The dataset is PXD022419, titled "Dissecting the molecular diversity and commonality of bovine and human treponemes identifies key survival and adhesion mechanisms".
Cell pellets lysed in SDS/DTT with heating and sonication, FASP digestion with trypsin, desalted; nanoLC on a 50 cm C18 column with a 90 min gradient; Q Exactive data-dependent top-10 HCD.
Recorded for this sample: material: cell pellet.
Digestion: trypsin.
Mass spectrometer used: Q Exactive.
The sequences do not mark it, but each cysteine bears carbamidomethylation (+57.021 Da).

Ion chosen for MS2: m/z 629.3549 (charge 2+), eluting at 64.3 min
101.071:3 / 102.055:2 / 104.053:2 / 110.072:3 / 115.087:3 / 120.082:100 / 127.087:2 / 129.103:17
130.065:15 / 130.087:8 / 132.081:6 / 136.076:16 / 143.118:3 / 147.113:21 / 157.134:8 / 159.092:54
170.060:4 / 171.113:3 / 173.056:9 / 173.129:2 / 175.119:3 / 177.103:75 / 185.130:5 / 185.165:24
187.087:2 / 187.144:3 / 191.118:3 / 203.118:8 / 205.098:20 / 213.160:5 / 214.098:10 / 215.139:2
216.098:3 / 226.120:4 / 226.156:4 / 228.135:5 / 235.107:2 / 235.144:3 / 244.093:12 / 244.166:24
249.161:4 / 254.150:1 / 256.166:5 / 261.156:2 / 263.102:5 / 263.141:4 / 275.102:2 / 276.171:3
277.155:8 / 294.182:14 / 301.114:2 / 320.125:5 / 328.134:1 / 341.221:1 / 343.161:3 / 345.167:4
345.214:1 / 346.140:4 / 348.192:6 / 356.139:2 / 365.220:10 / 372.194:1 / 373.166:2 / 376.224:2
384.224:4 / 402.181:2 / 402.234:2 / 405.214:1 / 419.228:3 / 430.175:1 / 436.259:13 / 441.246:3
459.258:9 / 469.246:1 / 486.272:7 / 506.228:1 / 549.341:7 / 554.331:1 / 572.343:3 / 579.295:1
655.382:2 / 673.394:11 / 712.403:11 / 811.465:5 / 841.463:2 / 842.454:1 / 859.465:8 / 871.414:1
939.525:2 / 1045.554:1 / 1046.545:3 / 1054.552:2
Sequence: LVWWTIGGTPK [secure]
Elemental formula: C62H92N14O14 | Mass error: +2.8 ppm | Matched intensity: 30% | Bonds covered: 9 of 10 | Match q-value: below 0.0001 | Precursor neutral mass: 1256.695 Da
Peak identities:
imm. W: 159.092
y2: 244.166
a2: 185.165
y1: 147.113
y1-H2O: 129.103
y7: 673.394
y5: 459.258
y1-NH3: 130.087
y8: 859.465
IGG internal: 228.135
b2: 213.160
y4-H2O: 384.224
y2-H2O: 226.156
y5-H2O: 441.246
y6: 572.343
GGT internal: 216.098
y7-H2O: 655.382
y4: 402.234
y8-H2O: 841.463
y6-H2O: 554.331
y3: 345.214
y9: 1045.554
Probable co-eluting peptide: GFDGAVYLAAFK, charge 2, m/z 629.83; its peaks: b2 205.098, y2 294.182, b3 320.125, y3 365.220, y4 436.259, y5 549.341, y6 712.403